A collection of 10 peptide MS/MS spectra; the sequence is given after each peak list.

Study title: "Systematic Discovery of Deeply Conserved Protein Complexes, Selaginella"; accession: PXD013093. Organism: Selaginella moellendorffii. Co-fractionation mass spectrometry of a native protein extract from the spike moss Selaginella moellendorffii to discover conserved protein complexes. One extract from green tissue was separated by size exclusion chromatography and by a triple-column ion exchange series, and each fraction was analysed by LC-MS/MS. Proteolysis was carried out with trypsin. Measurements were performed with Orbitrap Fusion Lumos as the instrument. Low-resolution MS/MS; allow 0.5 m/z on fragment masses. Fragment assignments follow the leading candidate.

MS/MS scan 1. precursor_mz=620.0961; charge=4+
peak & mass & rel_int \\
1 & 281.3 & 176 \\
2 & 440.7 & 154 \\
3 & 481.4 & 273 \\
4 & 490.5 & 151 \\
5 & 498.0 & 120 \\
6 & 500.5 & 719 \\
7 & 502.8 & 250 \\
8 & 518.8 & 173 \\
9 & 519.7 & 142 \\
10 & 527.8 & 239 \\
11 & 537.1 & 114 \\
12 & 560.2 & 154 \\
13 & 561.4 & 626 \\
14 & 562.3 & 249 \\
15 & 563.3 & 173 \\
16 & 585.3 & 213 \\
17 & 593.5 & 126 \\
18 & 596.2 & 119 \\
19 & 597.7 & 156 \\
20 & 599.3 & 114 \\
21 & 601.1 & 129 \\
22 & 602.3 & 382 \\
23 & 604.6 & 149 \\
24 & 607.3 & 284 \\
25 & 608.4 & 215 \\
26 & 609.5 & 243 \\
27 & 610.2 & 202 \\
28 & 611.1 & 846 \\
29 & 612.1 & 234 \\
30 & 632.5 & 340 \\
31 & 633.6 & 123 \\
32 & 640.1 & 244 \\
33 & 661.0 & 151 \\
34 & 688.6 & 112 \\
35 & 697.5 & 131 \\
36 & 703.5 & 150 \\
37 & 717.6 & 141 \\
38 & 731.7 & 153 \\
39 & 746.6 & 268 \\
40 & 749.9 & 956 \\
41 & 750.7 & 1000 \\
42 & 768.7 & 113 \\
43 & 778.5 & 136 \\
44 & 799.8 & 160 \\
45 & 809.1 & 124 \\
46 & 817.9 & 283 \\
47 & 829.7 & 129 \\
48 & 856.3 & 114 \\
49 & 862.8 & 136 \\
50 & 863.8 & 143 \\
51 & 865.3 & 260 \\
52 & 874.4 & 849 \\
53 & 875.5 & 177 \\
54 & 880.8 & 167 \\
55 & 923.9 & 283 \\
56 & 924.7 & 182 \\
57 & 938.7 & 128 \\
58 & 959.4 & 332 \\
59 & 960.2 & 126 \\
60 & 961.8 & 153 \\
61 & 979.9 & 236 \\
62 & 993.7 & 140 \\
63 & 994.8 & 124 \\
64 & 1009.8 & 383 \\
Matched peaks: 490.5 is b9 2+, 500.5 is y14 3+, 561.4 is y5, 562.3 is y5 13C, 632.5 is y6, 633.6 is y6 13C, 749.9 is y14 2+, 799.8 is y15 2+, 817.9 is b15 2+, 856.3 is y16 2+, 874.4 is b16 2+, 880.8 is b8, 923.9 is b17 2+, 959.4 is b18 2+ or y9, 979.9 is b9
Ranked matches:
- EISKPLVLVPEQGKDLVAPDSSR	90%
Formula: C109H185N29O36 | Bond coverage: 7 of 22 | Measured neutral mass: 2476.355 Da | Residues whose order the peaks leave open: E1-V7, P10-D15, P19-R23

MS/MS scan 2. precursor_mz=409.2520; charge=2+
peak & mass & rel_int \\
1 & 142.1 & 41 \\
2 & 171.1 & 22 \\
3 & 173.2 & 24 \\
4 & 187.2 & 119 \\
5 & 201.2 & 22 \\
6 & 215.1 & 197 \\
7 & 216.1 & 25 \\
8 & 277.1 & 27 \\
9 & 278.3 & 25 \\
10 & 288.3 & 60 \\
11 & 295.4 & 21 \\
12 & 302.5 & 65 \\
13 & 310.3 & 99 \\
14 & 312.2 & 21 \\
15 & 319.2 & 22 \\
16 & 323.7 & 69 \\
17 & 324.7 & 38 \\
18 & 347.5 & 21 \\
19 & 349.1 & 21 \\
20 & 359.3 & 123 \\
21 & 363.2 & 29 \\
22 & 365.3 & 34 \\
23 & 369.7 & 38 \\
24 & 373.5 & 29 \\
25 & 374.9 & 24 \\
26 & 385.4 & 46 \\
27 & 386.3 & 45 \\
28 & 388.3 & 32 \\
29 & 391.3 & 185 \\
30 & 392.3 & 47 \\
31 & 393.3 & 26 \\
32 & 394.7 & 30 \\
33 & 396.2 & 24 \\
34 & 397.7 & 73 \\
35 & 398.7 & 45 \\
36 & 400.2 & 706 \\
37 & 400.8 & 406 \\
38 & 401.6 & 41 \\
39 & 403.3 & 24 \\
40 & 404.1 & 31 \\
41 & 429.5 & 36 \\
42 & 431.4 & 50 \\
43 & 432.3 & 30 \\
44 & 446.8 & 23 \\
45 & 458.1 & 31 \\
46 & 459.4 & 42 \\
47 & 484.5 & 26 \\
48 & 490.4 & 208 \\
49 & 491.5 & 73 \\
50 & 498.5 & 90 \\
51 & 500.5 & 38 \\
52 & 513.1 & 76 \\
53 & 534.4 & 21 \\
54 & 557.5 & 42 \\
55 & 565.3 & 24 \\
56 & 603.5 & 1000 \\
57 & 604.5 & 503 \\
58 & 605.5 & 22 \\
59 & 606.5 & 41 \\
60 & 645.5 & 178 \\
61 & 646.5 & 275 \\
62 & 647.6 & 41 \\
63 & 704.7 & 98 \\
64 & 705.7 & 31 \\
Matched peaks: 187.2 is a2, 215.1 is b2, 288.3 is y2, 310.3 is b3-H2O, 359.3 is y3, 400.2 is precursor-H2O 2+, 459.4 is b4, 490.4 is y4, 491.5 is y4 13C, 603.5 is y5, 604.5 is y5 13C, 704.7 is y6, 705.7 is y6 13C
Ranked matches:
- LTLMALR	95%
Formula: C36H68N10O9S | Bond coverage: 5 of 6 | Measured neutral mass: 816.489 Da | Residues whose order the peaks leave open: L6-R7

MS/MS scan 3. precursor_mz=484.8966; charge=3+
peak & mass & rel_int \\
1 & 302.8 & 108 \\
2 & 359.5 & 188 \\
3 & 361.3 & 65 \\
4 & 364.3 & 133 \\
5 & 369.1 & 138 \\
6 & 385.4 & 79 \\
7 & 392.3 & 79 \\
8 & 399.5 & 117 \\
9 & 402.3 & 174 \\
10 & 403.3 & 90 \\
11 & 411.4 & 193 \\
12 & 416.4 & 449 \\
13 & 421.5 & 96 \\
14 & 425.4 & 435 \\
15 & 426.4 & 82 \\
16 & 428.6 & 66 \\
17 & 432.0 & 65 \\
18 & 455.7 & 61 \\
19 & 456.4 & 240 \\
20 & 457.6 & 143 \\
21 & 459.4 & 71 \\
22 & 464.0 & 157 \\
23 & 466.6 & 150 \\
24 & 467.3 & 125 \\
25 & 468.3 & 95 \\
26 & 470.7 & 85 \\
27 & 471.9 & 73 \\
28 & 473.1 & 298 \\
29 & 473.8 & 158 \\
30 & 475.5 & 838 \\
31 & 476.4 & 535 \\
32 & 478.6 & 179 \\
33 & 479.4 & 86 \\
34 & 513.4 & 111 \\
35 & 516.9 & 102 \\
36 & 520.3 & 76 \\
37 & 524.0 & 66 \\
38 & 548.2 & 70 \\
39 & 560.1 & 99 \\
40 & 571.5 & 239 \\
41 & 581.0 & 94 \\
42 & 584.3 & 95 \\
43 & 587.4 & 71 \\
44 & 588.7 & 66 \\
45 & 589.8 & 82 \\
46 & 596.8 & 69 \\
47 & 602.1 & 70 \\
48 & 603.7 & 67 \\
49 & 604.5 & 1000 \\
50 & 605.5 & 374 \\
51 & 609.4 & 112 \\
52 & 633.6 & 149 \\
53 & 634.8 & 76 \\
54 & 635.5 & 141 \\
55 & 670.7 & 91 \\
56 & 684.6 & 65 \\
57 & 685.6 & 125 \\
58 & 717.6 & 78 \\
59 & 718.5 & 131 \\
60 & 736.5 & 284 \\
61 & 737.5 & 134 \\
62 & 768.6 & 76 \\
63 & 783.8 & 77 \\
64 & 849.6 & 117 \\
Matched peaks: 359.5 is y5 2+, 361.3 is y2, 369.1 is b6 2+, 416.4 is b7-H2O 2+, 425.4 is b7 2+, 467.3 is y7 2+, 475.5 is y3, 520.3 is b4, 587.4 is y4-NH3, 604.5 is y4, 605.5 is y4 13C, 635.5 is b5, 717.6 is y5, 736.5 is b6, 737.5 is b6 13C, 849.6 is b7
Ranked matches:
- FKDEDTLENWR	99%
Formula: C64H93N17O22 | Bond coverage: 6 of 10 | Measured neutral mass: 1451.668 Da | Residues whose order the peaks leave open: F1-E4, W10-R11

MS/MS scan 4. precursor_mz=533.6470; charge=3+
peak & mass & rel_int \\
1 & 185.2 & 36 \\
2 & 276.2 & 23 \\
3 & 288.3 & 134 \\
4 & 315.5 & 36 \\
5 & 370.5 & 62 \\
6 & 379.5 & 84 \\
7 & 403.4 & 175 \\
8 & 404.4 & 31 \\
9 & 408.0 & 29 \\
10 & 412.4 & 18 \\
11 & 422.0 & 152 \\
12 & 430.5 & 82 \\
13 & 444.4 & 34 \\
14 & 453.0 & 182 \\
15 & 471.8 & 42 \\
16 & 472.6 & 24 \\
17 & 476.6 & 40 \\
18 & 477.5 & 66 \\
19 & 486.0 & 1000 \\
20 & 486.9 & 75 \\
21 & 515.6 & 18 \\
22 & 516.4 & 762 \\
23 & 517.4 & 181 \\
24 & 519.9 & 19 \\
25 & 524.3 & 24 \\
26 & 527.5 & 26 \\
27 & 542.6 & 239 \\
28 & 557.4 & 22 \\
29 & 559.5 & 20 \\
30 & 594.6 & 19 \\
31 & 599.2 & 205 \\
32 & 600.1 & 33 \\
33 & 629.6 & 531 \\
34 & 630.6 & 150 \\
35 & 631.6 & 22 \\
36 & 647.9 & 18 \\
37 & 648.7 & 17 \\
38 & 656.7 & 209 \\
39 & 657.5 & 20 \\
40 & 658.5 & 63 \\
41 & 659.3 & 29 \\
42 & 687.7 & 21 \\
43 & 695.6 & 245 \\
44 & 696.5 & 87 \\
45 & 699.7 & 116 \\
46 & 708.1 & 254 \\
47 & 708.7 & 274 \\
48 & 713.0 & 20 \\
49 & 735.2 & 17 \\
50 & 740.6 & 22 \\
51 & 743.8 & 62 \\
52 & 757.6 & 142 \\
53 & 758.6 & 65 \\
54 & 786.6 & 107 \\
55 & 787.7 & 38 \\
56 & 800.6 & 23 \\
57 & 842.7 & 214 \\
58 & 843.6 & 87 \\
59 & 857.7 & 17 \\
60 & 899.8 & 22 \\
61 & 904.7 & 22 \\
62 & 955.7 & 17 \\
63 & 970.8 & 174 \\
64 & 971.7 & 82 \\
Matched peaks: 185.2 is b2, 288.3 is y2, 315.5 is y5 2+, 379.5 is y6 2+, 403.4 is y3, 404.4 is y3 13C, 412.4 is b4, 422.0 is b8 2+, 453.0 is y7 2+, 486.0 is b9 2+, 516.4 is y4, 517.4 is y4 13C, 527.5 is b5, 542.6 is b10 2+, 599.2 is b11 2+, 629.6 is y5, 630.6 is y5 13C, 656.7 is b12 2+, 658.5 is y11 2+, 695.6 is b7, 696.5 is b7 13C, 708.1 is y12 2+, 713.0 is b13 2+, 740.6 is y6-NH3, 743.8 is y13 2+, 757.6 is y6, 758.6 is y6 13C, 842.7 is b8, 843.6 is b8 13C, 904.7 is y7, 970.8 is b9, 971.7 is b9 13C
Ranked matches:
- LAVKDPAFQILDIR	99%
Formula: C74H123N19O20 | Bond coverage: 12 of 13 | Measured neutral mass: 1597.919 Da | Residues whose order the peaks leave open: P6-A7

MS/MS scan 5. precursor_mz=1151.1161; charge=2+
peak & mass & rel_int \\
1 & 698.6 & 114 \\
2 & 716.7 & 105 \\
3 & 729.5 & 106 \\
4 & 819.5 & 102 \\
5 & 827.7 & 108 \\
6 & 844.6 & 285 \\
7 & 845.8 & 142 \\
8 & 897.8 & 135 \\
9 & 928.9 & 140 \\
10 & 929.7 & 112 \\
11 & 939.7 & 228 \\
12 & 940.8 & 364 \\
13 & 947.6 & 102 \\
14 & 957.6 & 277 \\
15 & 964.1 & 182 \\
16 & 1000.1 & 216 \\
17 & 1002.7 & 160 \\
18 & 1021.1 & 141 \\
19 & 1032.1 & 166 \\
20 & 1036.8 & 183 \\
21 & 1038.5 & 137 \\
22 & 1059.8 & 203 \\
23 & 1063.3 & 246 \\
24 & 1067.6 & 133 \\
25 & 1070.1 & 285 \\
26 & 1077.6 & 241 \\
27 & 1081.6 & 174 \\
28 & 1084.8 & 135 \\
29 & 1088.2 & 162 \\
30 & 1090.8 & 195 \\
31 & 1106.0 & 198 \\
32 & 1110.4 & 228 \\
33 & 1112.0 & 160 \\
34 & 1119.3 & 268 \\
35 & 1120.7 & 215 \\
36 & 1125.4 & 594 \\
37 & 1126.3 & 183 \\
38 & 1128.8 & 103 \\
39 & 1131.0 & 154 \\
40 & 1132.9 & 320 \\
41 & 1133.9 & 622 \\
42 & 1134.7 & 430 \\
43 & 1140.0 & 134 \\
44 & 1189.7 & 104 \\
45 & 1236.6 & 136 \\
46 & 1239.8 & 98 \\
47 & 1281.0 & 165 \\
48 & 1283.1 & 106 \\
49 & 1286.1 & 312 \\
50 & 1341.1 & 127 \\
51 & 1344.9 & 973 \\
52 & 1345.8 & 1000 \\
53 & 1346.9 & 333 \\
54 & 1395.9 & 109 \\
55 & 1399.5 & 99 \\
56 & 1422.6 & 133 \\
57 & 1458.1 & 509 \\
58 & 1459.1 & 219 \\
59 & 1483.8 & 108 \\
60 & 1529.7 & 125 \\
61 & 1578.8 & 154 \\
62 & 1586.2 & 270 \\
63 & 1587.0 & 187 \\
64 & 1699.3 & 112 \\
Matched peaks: 698.6 is b7-H2O, 716.7 is b7, 729.5 is y13 2+, 827.7 is b8-NH3, 844.6 is b8, 845.8 is b8 13C, 939.7 is b9-H2O, 940.8 is b9-NH3, 957.6 is b9, 1036.8 is b10-H2O, 1077.6 is y9, 1344.9 is y12, 1345.8 is y12 13C, 1458.1 is y13, 1459.1 is y13 13C, 1586.2 is y14, 1587.0 is y14 13C
Ranked matches:
- FLGGDLLQLPGLDGM[Oxidation]IDEIIR	90%
Formula: C103H169N25O32S | Bond coverage: 4 of 20 | Measured neutral mass: 2300.218 Da | Residues whose order the peaks leave open: F1-L7, P10-L12, D13-R21

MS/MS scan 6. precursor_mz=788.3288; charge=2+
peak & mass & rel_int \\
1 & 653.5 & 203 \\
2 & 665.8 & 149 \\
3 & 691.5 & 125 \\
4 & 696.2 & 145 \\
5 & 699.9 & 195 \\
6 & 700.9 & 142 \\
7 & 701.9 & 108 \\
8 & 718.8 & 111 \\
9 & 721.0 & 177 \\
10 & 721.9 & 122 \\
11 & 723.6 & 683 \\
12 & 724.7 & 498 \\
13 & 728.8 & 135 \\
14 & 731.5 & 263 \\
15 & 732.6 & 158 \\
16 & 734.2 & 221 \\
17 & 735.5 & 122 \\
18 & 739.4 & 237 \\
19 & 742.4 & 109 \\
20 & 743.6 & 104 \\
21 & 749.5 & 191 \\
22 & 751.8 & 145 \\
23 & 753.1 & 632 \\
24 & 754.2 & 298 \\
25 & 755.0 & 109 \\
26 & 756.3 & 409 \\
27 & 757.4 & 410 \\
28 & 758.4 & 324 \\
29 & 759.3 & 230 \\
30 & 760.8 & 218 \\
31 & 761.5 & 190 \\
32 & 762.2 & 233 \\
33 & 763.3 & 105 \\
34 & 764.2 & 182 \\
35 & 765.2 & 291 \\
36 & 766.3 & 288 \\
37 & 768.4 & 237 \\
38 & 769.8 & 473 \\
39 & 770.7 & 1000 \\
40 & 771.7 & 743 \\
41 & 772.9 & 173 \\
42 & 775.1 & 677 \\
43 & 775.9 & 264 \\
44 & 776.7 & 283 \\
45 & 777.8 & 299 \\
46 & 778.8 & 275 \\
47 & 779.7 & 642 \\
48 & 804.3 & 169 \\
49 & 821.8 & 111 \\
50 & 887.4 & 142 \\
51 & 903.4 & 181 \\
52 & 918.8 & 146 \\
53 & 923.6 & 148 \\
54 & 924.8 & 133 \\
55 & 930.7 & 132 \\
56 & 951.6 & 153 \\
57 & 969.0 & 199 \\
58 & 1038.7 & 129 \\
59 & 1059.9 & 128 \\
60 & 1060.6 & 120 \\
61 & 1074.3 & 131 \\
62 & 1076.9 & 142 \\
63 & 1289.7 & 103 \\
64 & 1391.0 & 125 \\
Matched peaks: 742.4 is b7-H2O, 779.7 is precursor-H2O 2+
Ranked matches:
- GQTTEENYDFEDK	90%
Formula: C66H94N16O29 | Bond coverage: 0 of 12 | Measured neutral mass: 1574.643 Da | Residues whose order the peaks leave open: G1-K13

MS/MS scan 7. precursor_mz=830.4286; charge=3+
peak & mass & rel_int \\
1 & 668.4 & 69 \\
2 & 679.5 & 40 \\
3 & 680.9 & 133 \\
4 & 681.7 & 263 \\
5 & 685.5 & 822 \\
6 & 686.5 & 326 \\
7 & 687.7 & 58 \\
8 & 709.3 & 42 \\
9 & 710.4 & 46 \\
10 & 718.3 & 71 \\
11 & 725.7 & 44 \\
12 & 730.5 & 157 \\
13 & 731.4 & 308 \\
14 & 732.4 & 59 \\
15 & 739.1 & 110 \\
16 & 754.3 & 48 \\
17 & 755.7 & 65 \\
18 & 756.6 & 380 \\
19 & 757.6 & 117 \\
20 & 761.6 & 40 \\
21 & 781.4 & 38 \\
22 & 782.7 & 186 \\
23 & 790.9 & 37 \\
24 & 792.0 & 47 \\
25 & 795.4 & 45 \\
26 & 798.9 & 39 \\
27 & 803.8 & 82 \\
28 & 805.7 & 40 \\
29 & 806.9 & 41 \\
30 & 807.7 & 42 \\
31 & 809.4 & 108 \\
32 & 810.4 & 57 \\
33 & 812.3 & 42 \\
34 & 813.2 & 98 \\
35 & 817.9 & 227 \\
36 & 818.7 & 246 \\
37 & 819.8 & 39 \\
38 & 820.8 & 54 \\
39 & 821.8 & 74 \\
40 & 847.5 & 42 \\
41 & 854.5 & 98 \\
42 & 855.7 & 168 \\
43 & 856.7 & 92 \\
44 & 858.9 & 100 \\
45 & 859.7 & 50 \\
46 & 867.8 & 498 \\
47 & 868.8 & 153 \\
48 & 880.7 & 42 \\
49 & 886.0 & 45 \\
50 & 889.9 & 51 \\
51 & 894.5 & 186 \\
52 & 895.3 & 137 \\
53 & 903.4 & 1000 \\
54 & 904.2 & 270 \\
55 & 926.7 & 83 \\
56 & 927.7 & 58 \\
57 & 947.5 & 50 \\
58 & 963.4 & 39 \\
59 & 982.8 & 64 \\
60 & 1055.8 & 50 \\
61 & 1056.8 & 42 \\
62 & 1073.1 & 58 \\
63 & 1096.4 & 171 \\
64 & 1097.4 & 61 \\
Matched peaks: 685.5 is y6, 686.5 is y6 13C, 756.6 is y7, 757.6 is y7 13C, 782.7 is b14 2+, 817.9 is b15 2+, 855.7 is y8, 856.7 is y8 13C, 867.8 is b16 2+, 903.4 is b17 2+, 926.7 is y9, 927.7 is y9 13C, 1055.8 is y10, 1056.8 is y10 13C
Ranked matches:
- KVDLYDNGM[Oxidation]VAIVEAVAPELGNR	90%
Formula: C108H177N29O36S | Bond coverage: 5 of 22 | Measured neutral mass: 2488.264 Da | Residues whose order the peaks leave open: K1-V13, P18-R23

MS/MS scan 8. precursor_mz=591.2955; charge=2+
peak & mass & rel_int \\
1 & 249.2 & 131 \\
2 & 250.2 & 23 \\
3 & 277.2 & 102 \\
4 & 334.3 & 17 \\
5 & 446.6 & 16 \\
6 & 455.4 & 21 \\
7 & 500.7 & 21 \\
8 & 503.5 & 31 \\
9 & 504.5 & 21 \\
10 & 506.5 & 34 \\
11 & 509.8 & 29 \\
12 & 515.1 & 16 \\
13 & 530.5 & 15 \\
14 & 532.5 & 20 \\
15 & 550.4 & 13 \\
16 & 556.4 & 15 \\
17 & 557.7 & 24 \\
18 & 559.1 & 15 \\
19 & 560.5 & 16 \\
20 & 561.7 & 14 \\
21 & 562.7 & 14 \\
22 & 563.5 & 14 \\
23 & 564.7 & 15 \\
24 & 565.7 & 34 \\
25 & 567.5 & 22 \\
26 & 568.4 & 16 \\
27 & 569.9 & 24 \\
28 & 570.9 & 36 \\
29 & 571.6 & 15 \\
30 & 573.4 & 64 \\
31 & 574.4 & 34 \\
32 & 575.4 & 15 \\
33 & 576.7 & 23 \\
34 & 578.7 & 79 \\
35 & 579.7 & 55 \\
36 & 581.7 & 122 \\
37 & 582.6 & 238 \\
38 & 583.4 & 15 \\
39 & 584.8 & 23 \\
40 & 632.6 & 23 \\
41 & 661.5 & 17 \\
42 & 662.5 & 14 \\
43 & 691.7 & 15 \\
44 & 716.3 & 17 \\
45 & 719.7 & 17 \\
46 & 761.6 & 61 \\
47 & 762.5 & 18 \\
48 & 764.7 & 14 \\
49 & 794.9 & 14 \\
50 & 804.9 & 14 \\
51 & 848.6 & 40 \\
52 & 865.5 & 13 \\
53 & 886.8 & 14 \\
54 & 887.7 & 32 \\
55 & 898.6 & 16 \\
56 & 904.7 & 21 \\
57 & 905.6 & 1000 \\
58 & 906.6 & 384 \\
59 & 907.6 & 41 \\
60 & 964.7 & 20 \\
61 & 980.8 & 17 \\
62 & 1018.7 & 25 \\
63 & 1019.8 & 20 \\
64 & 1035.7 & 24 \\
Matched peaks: 249.2 is a2, 277.2 is b2, 503.5 is y4, 582.6 is precursor-H2O 2+, 632.6 is y5, 761.6 is y6, 762.5 is y6 13C, 848.6 is y7, 887.7 is y8-H2O, 905.6 is y8, 906.6 is y8 13C, 964.7 is b8, 1018.7 is y9, 1019.8 is y9 13C, 1035.7 is b9
Ranked matches:
- YLGSEEWVAK	99%
Formula: C55H80N12O17 | Bond coverage: 8 of 9 | Measured neutral mass: 1180.576 Da | Residues whose order the peaks leave open: W7-V8

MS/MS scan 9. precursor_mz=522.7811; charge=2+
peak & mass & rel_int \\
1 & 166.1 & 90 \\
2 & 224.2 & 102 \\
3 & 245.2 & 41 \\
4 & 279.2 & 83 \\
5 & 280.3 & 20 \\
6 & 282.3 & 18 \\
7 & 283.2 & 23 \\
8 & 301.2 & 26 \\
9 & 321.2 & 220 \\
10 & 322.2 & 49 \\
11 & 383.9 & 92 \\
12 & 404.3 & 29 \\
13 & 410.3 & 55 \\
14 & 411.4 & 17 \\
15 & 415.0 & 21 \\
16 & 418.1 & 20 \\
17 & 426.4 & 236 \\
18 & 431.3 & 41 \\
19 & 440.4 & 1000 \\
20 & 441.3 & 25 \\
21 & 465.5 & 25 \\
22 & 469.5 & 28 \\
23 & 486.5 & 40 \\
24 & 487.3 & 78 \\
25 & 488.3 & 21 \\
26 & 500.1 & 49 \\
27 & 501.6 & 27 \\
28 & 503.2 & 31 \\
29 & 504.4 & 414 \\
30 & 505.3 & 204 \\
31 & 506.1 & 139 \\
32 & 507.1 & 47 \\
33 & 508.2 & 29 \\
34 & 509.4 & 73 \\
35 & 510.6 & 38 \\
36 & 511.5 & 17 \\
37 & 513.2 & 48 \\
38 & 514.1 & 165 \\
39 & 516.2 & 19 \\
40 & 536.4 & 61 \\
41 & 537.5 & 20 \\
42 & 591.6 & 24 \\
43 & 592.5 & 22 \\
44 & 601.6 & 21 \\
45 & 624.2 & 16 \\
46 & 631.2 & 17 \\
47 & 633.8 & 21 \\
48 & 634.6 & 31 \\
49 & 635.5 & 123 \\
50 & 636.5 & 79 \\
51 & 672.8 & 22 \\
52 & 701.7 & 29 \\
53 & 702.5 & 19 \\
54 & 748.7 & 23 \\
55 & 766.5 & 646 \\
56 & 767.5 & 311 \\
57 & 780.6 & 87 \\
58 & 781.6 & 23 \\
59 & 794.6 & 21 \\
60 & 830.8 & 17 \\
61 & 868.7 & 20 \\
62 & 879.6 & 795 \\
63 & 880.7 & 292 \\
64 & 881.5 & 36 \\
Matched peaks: 166.1 is y1, 279.2 is y2, 383.9 is b7 2+, 410.3 is y3, 411.4 is y3 13C, 440.4 is b8 2+, 509.4 is y4, 514.1 is precursor-H2O 2+, 536.4 is b5, 537.5 is b5 13C, 635.5 is b6, 766.5 is b7, 767.5 is b7 13C, 794.6 is y7, 879.6 is b8, 880.7 is b8 13C
Ranked matches:
- IHDGIVMIF	95%
Formula: C49H77N11O12S | Bond coverage: 5 of 8 | Measured neutral mass: 1043.548 Da | Residues whose order the peaks leave open: I1-H2, D3-I5

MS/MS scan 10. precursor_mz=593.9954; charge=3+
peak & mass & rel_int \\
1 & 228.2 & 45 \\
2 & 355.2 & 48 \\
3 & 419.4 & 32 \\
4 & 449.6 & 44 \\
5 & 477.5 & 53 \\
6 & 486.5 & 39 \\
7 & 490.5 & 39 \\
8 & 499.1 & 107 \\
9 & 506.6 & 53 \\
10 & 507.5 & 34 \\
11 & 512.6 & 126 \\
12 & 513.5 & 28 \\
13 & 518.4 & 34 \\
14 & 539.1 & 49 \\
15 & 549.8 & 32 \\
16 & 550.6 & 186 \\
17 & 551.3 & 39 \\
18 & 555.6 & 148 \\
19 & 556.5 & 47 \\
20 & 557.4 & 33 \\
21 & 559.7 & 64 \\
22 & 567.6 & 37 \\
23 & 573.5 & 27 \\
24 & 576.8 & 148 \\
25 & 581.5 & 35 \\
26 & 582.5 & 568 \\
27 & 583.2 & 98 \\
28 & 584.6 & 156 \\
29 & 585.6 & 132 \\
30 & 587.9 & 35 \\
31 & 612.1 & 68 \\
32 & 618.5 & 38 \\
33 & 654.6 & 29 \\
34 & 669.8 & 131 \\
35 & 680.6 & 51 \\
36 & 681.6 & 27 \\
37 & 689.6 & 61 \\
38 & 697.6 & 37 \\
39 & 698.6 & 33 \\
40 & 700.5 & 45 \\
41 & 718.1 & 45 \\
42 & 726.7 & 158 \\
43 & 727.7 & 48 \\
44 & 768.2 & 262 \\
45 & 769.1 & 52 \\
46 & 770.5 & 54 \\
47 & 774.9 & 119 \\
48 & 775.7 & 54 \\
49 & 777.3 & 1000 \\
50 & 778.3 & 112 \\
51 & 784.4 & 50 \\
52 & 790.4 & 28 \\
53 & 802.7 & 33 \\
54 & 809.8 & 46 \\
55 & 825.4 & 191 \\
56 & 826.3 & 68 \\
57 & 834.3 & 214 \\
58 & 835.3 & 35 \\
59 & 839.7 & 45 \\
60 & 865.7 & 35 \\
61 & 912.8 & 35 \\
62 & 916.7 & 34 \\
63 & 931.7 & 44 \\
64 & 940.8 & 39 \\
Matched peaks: 228.2 is b2, 499.1 is b9 2+ or y10 2+, 555.6 is y11 2+, 583.2 is y5, 669.8 is y13 2+, 726.7 is y14 2+, 768.2 is y15-H2O 2+, 774.9 is b15 2+, 777.3 is y15 2+, 834.3 is y16 2+
Ranked matches:
- LNTNDLIVLSGGHTLGR	99%
Formula: C76H130N24O25 | Bond coverage: 7 of 16 | Measured neutral mass: 1778.964 Da | Residues whose order the peaks leave open: D5-L6, I7-G12, H13-L15, G16-R17